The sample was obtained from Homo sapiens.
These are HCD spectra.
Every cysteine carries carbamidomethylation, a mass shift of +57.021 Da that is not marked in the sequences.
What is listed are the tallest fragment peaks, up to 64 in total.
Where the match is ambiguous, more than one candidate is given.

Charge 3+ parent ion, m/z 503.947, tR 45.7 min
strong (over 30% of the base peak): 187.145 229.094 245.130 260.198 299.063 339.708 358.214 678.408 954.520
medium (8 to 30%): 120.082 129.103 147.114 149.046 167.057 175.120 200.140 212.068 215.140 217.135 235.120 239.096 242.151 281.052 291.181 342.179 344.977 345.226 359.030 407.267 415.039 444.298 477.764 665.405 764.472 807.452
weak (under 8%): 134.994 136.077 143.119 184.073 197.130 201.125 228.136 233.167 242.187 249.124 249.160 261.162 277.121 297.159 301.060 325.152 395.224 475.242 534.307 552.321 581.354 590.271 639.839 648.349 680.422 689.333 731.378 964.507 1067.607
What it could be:
1. TLNNIFEPHVAVR [99%]
Modified residues: none
Molecular formula: C68H108N20O19
Calculated monoisotopic mass: 1508.8100 Da
Source protein: Small ribosomal subunit protein uS2m (MRPS2, Q9Y399)
Neutral mass: 1508.819 Da
Residues whose order the peaks leave open: T1-L2, A11-V12
Matched peaks: imm(F) (120.082); y1 (175.120); a2 (187.145); b2-H2O (197.130); LN-CO internal (200.140); b2 (215.140); LN internal (228.136); NN internal (229.094); IF-CO internal (233.167); PH internal (235.120); FE-CO internal (249.124); IF internal (261.162); FE internal (277.121); y5(2+) (291.181); y6(2+) (339.708); LNN internal (342.179); y3 (345.226); y7-H2O(2+) (395.224); y4 (444.298); y8(2+) (477.764); y9(2+) (534.307); y5 (581.354); y11-NH3(2+) (639.839); y11(2+) (648.349); y6 (678.408); y7 (807.452); y8 (954.520); y9 (1067.607)